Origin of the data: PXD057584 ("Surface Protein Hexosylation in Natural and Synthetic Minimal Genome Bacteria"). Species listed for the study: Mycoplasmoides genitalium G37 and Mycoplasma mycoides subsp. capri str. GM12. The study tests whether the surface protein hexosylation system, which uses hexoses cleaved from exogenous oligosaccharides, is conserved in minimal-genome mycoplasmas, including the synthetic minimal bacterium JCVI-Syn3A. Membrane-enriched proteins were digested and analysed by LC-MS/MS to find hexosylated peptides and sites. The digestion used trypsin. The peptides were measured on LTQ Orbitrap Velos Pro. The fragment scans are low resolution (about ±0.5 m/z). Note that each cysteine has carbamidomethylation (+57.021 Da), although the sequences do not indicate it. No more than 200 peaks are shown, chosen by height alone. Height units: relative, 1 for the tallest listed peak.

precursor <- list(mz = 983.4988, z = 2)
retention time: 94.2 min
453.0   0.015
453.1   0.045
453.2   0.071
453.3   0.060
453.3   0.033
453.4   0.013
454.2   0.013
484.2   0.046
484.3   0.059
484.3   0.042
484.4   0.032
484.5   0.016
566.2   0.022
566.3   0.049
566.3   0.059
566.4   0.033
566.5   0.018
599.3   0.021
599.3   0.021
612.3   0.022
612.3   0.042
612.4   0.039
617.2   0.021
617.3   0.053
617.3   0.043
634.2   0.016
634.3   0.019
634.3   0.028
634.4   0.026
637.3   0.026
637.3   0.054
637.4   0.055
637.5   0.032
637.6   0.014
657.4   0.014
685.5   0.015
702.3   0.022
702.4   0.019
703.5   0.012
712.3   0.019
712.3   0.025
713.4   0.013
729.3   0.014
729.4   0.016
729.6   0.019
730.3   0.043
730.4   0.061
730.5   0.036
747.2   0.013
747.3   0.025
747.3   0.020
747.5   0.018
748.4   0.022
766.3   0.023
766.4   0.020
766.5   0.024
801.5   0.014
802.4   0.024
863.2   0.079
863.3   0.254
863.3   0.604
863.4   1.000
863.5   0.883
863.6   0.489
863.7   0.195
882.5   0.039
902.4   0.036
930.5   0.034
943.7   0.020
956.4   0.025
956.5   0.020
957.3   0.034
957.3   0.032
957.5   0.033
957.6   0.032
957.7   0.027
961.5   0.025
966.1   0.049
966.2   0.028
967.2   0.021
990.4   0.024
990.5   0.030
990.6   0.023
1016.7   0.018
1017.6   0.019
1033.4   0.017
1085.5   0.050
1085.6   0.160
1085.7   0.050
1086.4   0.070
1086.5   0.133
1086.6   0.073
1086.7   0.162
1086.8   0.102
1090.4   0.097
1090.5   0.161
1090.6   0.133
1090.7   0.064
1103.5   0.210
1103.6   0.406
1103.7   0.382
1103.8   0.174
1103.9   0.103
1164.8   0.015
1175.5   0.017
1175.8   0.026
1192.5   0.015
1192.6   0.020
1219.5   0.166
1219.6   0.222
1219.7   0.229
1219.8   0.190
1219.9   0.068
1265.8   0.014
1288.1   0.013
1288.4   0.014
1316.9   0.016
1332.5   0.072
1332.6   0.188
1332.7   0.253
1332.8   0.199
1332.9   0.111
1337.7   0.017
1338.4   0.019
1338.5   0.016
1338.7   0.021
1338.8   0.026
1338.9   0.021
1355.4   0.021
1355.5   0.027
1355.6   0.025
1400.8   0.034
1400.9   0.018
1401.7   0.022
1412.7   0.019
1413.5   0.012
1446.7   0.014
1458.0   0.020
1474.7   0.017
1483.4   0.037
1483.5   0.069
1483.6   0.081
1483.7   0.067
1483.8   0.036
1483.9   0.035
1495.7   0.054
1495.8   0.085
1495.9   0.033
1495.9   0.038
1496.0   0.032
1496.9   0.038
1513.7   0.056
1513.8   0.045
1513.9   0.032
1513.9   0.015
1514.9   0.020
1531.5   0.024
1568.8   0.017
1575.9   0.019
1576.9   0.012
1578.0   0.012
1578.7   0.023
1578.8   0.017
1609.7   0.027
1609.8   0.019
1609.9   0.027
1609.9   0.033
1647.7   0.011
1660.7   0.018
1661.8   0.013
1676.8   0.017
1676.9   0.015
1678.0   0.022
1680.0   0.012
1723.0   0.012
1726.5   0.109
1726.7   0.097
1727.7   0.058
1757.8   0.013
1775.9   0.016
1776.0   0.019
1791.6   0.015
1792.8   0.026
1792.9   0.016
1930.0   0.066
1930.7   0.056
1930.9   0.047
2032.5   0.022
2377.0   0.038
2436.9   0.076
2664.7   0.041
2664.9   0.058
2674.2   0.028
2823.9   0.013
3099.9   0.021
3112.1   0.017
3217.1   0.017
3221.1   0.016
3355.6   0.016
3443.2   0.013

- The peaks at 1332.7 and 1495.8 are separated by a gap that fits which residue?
  Observed 163.1, residue mass 163.1, matched to tyrosine (Y).

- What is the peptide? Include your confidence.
  IATANYIENIPEALYDR (99%)

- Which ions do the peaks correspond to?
  y4: 566.3
b6-NH3: 617.3
b6: 634.3
y5: 637.4
b7-NH3: 730.4
b7: 747.3
y6: 766.5
y7: 863.4
b9: 990.5
b10-H2O: 1085.6
b10-NH3: 1086.7
y9: 1090.5
b10: 1103.6
y10: 1219.7
y11: 1332.7
b13: 1400.8
y12: 1495.8
b14: 1513.7
y13: 1609.9

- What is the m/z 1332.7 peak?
  m/z 1332.7 is due to y11, that is, the last 11 residues (IENIPEALYDR), charge 1+.

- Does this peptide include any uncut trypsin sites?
  It has none.

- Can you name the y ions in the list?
  y4, y5, y6, y7, y9, y10, y11, y12 and y13.